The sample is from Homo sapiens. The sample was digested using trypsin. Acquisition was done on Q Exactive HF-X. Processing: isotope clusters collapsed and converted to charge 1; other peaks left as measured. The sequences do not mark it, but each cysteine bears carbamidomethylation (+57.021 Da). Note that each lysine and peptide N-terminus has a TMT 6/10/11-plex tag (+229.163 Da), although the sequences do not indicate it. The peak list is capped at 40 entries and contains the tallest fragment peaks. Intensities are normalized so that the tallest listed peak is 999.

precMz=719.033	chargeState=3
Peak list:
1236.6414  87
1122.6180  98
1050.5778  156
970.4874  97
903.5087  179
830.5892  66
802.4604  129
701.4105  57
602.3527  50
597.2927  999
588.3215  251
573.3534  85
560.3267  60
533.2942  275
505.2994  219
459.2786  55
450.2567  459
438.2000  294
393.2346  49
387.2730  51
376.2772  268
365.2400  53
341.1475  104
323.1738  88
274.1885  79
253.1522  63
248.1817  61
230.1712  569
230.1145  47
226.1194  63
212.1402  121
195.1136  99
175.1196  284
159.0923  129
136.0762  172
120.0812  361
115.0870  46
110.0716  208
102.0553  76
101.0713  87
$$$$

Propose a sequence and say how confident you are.
YGM[Oxidation]PPQDAFTTQWLVR, probability 0.99

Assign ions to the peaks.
{"597.2927": "b3", "230.1712": "intact tag", "450.2567": "b2", "120.0812": "imm F", "438.2000": "int. PPQD", "175.1196": "y1", "533.2942": "b3-64", "903.5087": "y7", "136.0762": "imm Y", "1050.5778": "y8", "159.0923": "imm W", "802.4604": "y6", "341.1475": "int. PQD", "195.1136": "int. PP", "970.4874": "b7-64", "323.1738": "int. PPQ", "101.0713": "imm Q", "1236.6414": "y10", "573.3534": "y4", "274.1885": "y2", "226.1194": "int. PQ", "701.4105": "y5", "365.2400": "a1", "387.2730": "y3", "393.2346": "b1", "230.1145": "int. TQ"}

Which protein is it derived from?
Chromodomain-helicase-DNA-binding protein 4 (CHD4, Q14839), residues 1431 to 1446.

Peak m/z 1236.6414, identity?
The signal at m/z 1236.6414 corresponds to y10, namely the last 10 residues (DAFTTQWLVR), charge 1+.

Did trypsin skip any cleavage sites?
The peptide contains none.

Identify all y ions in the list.
y1, y2, y3, y4, y5, y6, y7, y8 and y10.